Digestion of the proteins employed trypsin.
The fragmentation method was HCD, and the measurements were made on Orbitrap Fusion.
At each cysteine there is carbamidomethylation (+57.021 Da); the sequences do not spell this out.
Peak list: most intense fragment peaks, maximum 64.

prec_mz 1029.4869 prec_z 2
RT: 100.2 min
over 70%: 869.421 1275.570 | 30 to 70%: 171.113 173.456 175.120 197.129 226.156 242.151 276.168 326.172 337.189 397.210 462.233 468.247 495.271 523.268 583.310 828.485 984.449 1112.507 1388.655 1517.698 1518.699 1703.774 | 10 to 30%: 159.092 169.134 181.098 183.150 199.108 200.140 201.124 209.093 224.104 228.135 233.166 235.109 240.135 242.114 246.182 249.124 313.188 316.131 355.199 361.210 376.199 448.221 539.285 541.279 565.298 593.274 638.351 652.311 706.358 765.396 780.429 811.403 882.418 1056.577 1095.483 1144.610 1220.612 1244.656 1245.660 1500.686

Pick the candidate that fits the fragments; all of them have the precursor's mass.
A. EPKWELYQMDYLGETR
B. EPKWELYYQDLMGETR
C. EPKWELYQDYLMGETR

C
Matched fragment ions of the b and y series: 11 for A, 12 for B and 14 for C.

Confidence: secure, 99%
Interpreted peaks:
- 1275.570: y10
- 869.421: y7
- 1518.699: y12 13C
- 1112.507: y9
- 1517.698: y12
- 1388.655: y11
- 276.168: y2
- 1703.774: y13
- 984.449: y8
- 523.268: b4-H2O
- 337.189: b3-H2O
- 175.120: y1
- 462.233: y4
- 226.156: int(PK)
- 706.358: y6
- 652.311: b5-H2O
- 593.274: y5
- 355.199: b3
- 541.279: b4
- 199.108: a2
- 316.131: int(WE)
- 159.092: imm W
- 209.093: b2-H2O
- 1095.483: y9-NH3
- 1500.686: y12-NH3
- 765.396: b6-H2O